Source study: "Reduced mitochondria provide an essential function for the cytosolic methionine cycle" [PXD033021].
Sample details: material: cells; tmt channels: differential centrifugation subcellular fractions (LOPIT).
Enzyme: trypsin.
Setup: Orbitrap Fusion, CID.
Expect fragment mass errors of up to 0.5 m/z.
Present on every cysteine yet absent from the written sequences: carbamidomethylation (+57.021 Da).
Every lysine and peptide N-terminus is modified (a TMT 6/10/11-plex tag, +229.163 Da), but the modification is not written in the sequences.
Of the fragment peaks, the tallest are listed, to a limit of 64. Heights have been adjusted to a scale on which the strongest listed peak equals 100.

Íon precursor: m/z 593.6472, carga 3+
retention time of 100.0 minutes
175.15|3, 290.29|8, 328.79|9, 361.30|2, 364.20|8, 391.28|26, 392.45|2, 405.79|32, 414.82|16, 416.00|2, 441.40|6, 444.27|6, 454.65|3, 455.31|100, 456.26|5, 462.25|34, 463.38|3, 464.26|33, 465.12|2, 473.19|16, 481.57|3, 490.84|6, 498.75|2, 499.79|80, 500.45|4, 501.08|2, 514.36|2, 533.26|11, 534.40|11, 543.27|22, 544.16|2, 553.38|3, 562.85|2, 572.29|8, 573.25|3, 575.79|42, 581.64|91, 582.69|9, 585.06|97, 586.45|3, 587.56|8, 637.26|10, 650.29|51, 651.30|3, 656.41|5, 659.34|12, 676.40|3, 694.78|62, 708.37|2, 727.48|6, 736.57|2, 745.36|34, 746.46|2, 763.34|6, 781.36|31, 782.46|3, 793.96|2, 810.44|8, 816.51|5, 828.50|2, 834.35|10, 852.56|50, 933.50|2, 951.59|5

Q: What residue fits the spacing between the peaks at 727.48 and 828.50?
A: The interval measures 101.02 and matches threonine (T), residue mass 101.05.

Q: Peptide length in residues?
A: Residue count: 17.

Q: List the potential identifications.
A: AAAAAAATVASTMATDR
Confidence in the match: 99%
Alternative assignments: none

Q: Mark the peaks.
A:
175.15 y1
290.29 y2
328.79 b6++
391.28 y3
392.45 y3 isotope
405.79 b8-H2O++
414.82 b8++
444.27 y4-H2O
455.31 b9-H2O++
462.25 y4
463.38 y4 isotope
464.26 b9++
499.79 b10++
514.36 b4
534.40 b11-H2O++
543.27 b11++
585.06 b12-H2O++
656.41 b6
659.34 b13++
676.40 y6-H2O
727.48 b7
745.36 b15++
781.36 y7
782.46 y7 isotope
810.44 b8-H2O
828.50 b8
852.56 y8
951.59 y9

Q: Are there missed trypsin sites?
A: Missed cleavages: none.

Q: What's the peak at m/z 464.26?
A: Assignment for m/z 464.26: b9++, i.e. the first 9 residues (AAAAAAATV), charge 2+.

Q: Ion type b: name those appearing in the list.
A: b4, b6, b7, b8, b9, b10, b11, b13 and b15.

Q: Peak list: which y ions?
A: y1, y2, y3, y4, y7, y8 and y9.